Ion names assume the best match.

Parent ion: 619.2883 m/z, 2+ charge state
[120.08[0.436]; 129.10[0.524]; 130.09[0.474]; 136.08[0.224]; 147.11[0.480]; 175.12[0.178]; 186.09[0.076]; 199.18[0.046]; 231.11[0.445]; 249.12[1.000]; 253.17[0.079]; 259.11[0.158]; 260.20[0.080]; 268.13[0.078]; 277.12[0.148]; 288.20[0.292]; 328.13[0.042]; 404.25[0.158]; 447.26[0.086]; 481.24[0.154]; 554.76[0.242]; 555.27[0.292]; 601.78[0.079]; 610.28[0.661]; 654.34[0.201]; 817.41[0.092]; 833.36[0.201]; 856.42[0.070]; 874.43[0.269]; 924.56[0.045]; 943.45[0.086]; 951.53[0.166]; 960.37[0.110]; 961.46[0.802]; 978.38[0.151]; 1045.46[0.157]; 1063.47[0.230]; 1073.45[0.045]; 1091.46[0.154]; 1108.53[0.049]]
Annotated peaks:
- y1 +K, 147.11
- y2 +L, 260.20
- y4 +SG, 404.25
- y5 +E(na), 555.27
- y6 +V, 654.34
- y7 +Y, 817.41
- y8 +G, 874.43
- y9 +S, 961.46
- y9++, 481.24
- y10 +F, 1108.53
- y10++, 554.76
- b2 +EF, 277.12
- b9, 978.38
- b10 +L, 1091.46
- y1-H2O, 129.10
- y1-NH3, 130.09
- y8-H2O, 856.42
- y9-H2O, 943.45
- b2-H2O, 259.11
- b9-H2O, 960.37
- b10-H2O, 1073.45
- a2, 249.12
- a10, 1063.47
- parent-H2O++, 610.28
- imm(F), 120.08
- imm(Y), 136.08
Possible identities: {"EFSGYVESGLK with a sodium ion in place of a proton (+21.982 Da); the site is not settled": "90%"}
Measured neutral mass: 1236.562 Da

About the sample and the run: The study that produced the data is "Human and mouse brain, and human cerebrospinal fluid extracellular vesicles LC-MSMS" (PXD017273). Species in the dataset: Homo sapiens and Mus musculus. The sample: material: cerebrospinal fluid extracellular vesicles; extract: phosphatidylserine affinity capture (MagCapture), in-gel digestion. The enzyme used for digestion was trypsin. The mass spectrometer used was Q Exactive HF, with HCD as the fragmentation method.